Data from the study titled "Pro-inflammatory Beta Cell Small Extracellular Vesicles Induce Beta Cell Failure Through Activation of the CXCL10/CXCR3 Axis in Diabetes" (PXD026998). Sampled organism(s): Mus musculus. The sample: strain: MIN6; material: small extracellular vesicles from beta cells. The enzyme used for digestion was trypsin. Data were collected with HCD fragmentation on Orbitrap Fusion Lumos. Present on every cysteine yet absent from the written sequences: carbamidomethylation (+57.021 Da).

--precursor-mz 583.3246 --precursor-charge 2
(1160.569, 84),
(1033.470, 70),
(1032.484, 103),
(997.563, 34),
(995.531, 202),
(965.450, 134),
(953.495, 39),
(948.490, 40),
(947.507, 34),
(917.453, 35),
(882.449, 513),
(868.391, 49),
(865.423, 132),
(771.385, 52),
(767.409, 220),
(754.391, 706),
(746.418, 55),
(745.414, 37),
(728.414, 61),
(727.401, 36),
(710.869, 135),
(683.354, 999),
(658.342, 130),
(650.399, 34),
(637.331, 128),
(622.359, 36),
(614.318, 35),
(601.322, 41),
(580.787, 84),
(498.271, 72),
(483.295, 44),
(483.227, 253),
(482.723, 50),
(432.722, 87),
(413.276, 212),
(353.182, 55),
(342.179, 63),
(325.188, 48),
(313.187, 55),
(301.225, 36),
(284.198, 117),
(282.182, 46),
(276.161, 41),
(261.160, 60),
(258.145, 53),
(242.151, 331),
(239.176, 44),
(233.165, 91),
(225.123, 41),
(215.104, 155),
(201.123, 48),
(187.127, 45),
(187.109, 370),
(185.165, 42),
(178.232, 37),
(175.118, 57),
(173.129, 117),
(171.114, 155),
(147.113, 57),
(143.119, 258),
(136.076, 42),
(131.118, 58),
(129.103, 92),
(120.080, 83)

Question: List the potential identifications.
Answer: GILQAPFYTR, 0.99

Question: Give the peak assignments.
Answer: y5 = 683.354, y6 = 754.391, y7 = 882.449, internal LQ = 242.151, a2 = 143.119, y8 = 995.531, b2 = 171.114, y7-NH3 = 865.423, b3 = 284.198, y7-H2O²⁺ = 432.722, immonium F = 120.080, y8²⁺ = 498.271, y5²⁺ = 342.179, y1 = 175.118, internal LQA = 313.187, b5 = 483.295, immonium Y = 136.076

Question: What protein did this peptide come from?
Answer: Endothelin-converting enzyme 1 (Ece1, Q4PZA2), residues 580 to 589.

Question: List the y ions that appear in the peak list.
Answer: y1, y5, y6, y7 and y8.

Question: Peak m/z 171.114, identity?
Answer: The peak at m/z 171.114 comes from b2, that is, the first 2 residues (GI), charge 1+.

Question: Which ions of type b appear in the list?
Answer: b2, b3 and b5.